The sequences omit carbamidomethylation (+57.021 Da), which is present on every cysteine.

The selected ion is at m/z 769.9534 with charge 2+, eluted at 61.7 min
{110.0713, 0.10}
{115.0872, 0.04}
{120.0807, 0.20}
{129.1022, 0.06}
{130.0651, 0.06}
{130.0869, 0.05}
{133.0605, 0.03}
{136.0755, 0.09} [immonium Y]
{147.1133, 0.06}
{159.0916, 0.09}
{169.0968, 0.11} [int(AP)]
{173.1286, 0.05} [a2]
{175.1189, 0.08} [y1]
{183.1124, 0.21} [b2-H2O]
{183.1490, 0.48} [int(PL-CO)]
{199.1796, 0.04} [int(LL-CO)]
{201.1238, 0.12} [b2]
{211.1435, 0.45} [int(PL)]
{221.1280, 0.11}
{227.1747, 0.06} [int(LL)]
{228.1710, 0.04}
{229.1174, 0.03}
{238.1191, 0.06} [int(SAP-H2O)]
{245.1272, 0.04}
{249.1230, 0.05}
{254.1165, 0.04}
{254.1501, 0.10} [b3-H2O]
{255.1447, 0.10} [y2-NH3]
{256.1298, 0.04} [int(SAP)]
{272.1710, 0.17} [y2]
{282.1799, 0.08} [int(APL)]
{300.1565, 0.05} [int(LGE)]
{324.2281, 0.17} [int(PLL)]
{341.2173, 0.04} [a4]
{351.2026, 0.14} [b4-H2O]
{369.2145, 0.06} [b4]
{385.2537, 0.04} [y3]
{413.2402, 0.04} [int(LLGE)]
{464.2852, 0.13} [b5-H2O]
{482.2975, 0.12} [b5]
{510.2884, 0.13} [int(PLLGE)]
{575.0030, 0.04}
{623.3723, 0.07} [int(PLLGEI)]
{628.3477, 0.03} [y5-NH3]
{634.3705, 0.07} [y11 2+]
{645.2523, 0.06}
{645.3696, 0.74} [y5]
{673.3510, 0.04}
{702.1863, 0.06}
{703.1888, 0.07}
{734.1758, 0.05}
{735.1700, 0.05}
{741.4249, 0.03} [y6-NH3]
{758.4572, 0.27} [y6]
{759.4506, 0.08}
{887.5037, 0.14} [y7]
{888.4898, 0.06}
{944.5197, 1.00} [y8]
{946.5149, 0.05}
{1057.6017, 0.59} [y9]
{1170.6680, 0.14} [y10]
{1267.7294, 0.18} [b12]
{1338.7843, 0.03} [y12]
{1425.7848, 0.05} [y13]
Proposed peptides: {"ISAPLLGEIPYLPR": 0.99}
Modified residues: none | Monoisotopic mass: 1537.8868 Da | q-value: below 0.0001 | Observed mass: 1537.892 Da | Order not fixed by the main ion series: P10-Y11

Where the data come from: The protease used was trypsin. Spectra from Q Exactive, fragmentation method HCD.